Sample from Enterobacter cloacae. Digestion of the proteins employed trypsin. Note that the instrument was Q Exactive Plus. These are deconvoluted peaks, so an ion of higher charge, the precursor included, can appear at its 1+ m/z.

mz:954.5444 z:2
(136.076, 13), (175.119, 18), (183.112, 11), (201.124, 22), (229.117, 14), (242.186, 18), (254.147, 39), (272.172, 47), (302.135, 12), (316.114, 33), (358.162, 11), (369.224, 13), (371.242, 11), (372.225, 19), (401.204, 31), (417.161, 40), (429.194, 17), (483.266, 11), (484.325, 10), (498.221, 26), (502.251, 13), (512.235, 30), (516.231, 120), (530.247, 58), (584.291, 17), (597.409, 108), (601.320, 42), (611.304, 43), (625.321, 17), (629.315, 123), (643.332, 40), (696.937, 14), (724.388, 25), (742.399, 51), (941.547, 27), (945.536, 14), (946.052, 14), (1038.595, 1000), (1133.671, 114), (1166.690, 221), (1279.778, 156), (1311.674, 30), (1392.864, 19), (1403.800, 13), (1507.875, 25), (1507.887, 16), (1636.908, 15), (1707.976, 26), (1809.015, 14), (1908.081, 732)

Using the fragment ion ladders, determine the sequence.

The precursor at m/z 954.5444, charge 2+, has a neutral mass of 1907.074 Da.

Reading from the C-terminal end, the y series starts at water plus a proton (19.018):
y1 175.119: +156.101 = R
y2 272.172: +97.053 = P
y3 371.242: +99.070 = V
y4 484.325: +113.083 = L/I
y5 597.409: +113.084 = L/I
y(n) 941.547: +344.138 = a gap that this step does not resolve
y(n) 1038.595: +97.048 = P
y(n) 1166.690: +128.095 = K
y(n) 1279.778: +113.088 = L/I
y(n) 1392.864: +113.086 = L/I
y(n) 1507.887: +115.023 = D
y(n) 1707.976: +200.089 = tentatively A + E, order unknown
y(n) 1809.015: +101.039 = T
Beyond the last y ion, up to the whole peptide (MH+): 99.07 = V

b series, N-terminal end first, starting from the mass of a proton (1.007):
b2 201.124: +200.117 = tentatively L/I + S, or T + V, order unknown
b4 401.204: +200.080 = tentatively A + E, order unknown
b5 516.231: +115.027 = D
b6 629.315: +113.084 = L/I
b7 742.399: +113.084 = L/I
b(n) 1311.674: +569.275 = a gap that this step does not resolve
b(n) 1636.908: +325.234 = a gap that this step does not resolve
From the last b ion up to MH+ less water: 253.16 = tentatively P + R, order unknown

Combined: VT[gap 200.080]DLLKP[gap 344.138]LLVPR. These steps give only the mass of each gap. Mass does not tell L from I, so L stands for either.

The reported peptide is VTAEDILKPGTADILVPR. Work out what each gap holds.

- AE: calculated 200.080, observed 200.080
- GTAD: calculated 344.133, observed 344.138
The peptide's calculated mass is 1907.073 Da.

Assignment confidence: 0.99
Annotation: y_10 (1038.595), p (1908.081), y_11 (1166.690), y_12 (1279.778), b_6 (629.315), b_5 (516.231), y_5 (597.409), b_7 (742.399), y_2 (272.172), b_6-H2O (611.304), a_6 (601.320), internal TAED (417.161), b_3-H2O (254.147), internal AED (316.114), b_4 (401.204), b_13 (1311.674), y_9 (941.547), b_5-H2O (498.221), y_16 (1707.976), b_7-H2O (724.388), b_2 (201.124), y_13 (1392.864), internal LK (242.186), y_1 (175.119), internal AEDI (429.194), y_14 (1507.887), b_16 (1636.908), y_17 (1809.015), p-H2O^2 (945.536), p-H2O^2+i (946.052), y_13^2 (696.937), internal DI (229.117), internal TAE (302.135), y_3 (371.242), internal EDI (358.162), b_2-H2O (183.112), y_4 (484.325)